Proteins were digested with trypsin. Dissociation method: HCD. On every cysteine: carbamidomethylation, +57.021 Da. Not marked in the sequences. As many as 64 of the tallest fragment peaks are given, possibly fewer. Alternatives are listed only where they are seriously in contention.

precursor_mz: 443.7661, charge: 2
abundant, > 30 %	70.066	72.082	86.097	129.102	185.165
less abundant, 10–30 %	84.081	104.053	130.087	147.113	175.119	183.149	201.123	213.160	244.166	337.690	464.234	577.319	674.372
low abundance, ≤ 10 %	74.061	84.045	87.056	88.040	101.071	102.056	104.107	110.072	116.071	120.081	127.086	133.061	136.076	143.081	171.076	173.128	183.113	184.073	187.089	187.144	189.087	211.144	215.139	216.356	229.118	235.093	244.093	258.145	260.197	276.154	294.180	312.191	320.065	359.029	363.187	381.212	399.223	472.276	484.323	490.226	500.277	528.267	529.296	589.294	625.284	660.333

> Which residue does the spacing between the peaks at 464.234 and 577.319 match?
The gap equals 113.085 and corresponds to leucine or isoleucine (L/I), which has a residue mass of 113.084.

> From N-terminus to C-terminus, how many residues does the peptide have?
Residue count: 8.

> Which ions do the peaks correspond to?
y1 +K = 147.113, y2 +E = 276.154, y3 +S = 363.187, y4 +T = 464.234, y5 +L = 577.319, y6 +P = 674.372, y6^2 = 337.690, b2 +VI = 213.160, y1-H2O = 129.102, y1-NH3 = 130.087, y2-H2O = 258.145, a2 = 185.165, TS-H2O internal = 171.076, IP-CO internal = 183.149, LT-CO internal = 187.144, TS internal = 189.087, IP internal = 211.144, LT internal = 215.139, PLT-H2O internal = 294.180, PLT internal = 312.191, PLTS internal = 399.223, PLTSE internal = 528.267, immonium P = 70.066, immonium V = 72.082, immonium T = 74.061, immonium E-H2O = 84.045, immonium K-NH3 = 84.081, immonium L/I = 86.097, immonium E = 102.056

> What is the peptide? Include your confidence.
1. VIPLTSEK (very strong, 99%)

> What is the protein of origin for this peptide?
Ubiquitin carboxyl-terminal hydrolase (EmuJ_000837800, A0A068YBX3), residues 483 to 490.

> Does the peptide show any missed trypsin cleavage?
Zero.

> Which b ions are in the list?
b2.

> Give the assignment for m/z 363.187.
Assignment for m/z 363.187: y3, i.e. the last 3 residues (SEK), charge 1+.